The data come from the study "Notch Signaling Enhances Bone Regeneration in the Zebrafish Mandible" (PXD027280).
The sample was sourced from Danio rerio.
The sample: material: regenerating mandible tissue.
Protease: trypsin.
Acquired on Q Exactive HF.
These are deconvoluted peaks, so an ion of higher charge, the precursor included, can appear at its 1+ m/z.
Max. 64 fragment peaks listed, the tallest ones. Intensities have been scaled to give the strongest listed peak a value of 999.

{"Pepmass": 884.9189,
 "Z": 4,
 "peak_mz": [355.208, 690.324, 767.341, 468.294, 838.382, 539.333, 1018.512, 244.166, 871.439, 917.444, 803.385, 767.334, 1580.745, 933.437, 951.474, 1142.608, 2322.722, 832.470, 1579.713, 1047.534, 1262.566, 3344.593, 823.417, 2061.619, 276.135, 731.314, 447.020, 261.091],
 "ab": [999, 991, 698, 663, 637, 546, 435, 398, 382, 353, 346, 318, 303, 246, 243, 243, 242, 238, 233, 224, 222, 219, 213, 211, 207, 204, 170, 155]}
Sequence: FQSSAVM[Oxidation]ALQESSEAYLVGLFEDTNLC[Trioxidation]AIHAK
Confidence in the match: 0.40
Runners-up: n/a
Annotation: 355.21 (y3); 468.29 (y4); 539.33 (y5); 690.32 (y6); 917.44 (y8); 1018.51 (y9); 1262.57 (y11); 1579.71 (y14); 276.14 (b2); 767.34 (b7); 838.38 (b8); 951.47 (b9); 933.44 (b9-H2O)